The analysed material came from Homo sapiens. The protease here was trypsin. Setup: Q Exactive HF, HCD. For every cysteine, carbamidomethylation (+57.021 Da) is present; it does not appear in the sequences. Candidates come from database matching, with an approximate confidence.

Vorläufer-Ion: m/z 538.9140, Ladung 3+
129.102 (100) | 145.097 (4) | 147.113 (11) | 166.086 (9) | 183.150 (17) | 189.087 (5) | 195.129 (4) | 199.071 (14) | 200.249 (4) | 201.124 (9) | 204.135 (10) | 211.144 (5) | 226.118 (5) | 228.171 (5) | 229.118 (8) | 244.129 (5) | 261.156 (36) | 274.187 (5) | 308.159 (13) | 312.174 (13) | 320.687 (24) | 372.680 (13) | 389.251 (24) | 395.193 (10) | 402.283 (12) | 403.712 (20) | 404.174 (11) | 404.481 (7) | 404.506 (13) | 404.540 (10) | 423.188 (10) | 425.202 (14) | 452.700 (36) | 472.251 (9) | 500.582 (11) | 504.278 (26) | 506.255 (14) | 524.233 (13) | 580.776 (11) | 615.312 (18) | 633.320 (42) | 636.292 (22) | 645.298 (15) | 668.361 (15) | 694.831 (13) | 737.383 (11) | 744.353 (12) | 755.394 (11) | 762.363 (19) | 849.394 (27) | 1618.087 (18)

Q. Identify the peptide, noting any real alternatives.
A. KVELS[+79.9663]ESEEDKGGK - very high

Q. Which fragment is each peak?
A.
y1-H2O: 129.102
y1: 147.113
y4++: 195.129
int. VE-CO: 201.124
y2: 204.135
b2-NH3: 211.144
b2: 228.171
int. VE: 229.118
y3-NH3: 244.129
y3: 261.156
y6-H2O++: 308.159
y7-H2O++: 372.680
y4: 389.251
y8++: 425.202
y5: 504.278
parent-H3PO4+++: 506.255
y10-H3PO4++: 524.233
y11-H3PO4++: 580.776
y6-H2O: 615.312
y6: 633.320
y12-H3PO4++: 645.298
b6-H3PO4: 668.361
y13-H3PO4++: 694.831
y7-H2O: 744.353
b7-H3PO4: 755.394
y7: 762.363
y8: 849.394